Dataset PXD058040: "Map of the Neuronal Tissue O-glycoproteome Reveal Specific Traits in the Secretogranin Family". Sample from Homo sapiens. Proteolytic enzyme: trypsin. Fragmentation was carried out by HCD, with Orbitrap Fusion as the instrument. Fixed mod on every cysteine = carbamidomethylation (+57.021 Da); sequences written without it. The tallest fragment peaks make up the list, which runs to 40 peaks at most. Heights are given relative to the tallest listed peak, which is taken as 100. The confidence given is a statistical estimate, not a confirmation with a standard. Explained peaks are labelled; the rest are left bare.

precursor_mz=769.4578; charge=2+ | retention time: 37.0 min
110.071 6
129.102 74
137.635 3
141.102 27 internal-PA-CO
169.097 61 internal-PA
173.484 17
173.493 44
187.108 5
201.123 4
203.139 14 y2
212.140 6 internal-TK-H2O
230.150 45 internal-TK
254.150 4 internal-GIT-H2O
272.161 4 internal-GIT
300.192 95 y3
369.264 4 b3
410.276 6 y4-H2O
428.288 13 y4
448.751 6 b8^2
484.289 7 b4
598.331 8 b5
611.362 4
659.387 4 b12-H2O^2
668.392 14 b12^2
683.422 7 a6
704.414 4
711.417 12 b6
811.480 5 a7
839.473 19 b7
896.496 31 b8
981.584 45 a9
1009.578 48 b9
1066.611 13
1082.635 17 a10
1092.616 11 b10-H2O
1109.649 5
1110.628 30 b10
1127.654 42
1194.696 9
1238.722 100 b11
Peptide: VLRDNIQGITKPAI, 99%
Modified residues: none | Mass error: +1.5 ppm | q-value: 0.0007 | Protein match: Histone H4 (H4C1, P62805) | Taxon: Homo sapiens | Neutral mass: 1536.901 Da | Residues the ladder does not order: V1-R3, A13-I14